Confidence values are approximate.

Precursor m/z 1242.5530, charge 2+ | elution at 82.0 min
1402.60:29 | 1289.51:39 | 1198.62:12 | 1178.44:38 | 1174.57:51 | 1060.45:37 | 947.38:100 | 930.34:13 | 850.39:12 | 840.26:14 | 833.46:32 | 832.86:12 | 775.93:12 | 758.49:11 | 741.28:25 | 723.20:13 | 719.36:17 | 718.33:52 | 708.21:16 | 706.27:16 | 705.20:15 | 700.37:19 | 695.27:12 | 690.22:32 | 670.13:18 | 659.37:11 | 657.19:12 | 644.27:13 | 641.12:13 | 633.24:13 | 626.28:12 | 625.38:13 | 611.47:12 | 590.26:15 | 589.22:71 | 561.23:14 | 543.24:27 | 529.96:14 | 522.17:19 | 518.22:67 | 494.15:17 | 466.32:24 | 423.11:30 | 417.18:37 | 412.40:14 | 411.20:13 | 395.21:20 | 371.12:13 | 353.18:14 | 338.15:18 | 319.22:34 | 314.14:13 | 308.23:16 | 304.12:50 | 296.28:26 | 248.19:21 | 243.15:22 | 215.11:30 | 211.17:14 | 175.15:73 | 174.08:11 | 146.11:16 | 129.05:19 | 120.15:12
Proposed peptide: ELAGW(kyn)M(ox)C(cam)DVLDNINDEATIER, 90%
Modifications: oxidation to kynurenine on W5, oxidation on M6 and carbamidomethylation on C7
Formula: C102H162N28O40S2
Calculated monoisotopic mass: 2483.0945 Da
Precursor error: -1.2 ppm
Backbone bonds with an ion: 18 of 20
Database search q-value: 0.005
Order taken from the database: C7-V9
Peak annotations: y1 = 175.15; y2 = 304.12; y3 = 417.18; y4 = 518.22; y5 = 589.22; y6 = 718.33; y7 = 833.46; y8 = 947.38; y9 = 1060.45; y10 = 1174.57; y11 = 1289.51; y12 = 1402.60; y20(2+) = 1178.44; b2 = 243.15; b3 = 314.14; b4 = 371.12; b5 = 561.23; b6 = 708.21; y6-18 = 700.37; y8-17 = 930.34; b4-18 = 353.18; b5-18 = 543.24; b6-18 = 690.22; a2 = 215.11; a7 = 840.26; y5 iso1 = 590.26; y6 iso1 = 719.36

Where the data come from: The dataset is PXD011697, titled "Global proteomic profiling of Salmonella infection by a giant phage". Sample organism: Salmonella phage SPN3US. Sample details: material: cells; medium: M9CA medium with glucose. Digestion of the proteins employed trypsin. Instrument: Orbitrap Fusion Lumos. MS2 resolution: low (0.5 m/z tolerance).